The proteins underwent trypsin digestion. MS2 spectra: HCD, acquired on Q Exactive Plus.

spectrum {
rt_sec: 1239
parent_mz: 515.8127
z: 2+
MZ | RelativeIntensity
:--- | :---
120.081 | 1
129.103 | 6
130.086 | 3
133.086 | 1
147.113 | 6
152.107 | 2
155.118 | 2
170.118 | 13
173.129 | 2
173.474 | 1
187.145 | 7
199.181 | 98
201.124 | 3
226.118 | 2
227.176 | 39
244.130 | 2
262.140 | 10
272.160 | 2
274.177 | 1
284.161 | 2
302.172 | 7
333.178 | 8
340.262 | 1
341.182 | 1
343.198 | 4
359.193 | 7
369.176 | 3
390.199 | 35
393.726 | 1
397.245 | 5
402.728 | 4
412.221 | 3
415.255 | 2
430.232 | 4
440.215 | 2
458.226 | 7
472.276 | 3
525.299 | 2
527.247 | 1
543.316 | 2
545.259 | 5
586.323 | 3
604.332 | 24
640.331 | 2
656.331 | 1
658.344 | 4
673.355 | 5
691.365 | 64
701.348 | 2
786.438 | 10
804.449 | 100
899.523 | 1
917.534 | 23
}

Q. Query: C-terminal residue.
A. K, that is, lysine.

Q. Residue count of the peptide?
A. 9 residues.

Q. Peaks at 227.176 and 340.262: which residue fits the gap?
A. Delta = 113.086; match: leucine or isoleucine (L/I) (residue mass 113.084).

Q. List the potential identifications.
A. LLLSK(hib)GADK
Confidence: 0.90
Also possible: n/a

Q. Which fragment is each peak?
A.
129.103 → y1-18
130.086 → y1-17
147.113 → y1
173.129 → int. LS-28
199.181 → a2
201.124 → int. LS
227.176 → b2
244.130 → y2-18
262.140 → y2
272.160 → int. K(hib)G
274.177 → int. SK(hib)-28
284.161 → int. SK(hib)-18
302.172 → int. SK(hib)
333.178 → y3
340.262 → b3
341.182 → int. SK(hib)G-18
343.198 → int. K(hib)GA
359.193 → int. SK(hib)G
390.199 → y4
393.726 → y7-18(2+)
397.245 → int. LSK(hib)-18
402.728 → y7(2+)
415.255 → int. LSK(hib)
430.232 → int. SK(hib)GA
458.226 → int. K(hib)GAD
472.276 → int. LSK(hib)G
586.323 → y5-18
604.332 → y5
673.355 → y6-18
691.365 → y6
786.438 → y7-18
804.449 → y7
899.523 → y8-18
917.534 → y8

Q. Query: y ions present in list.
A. y1, y2, y3, y4, y5, y6, y7 and y8.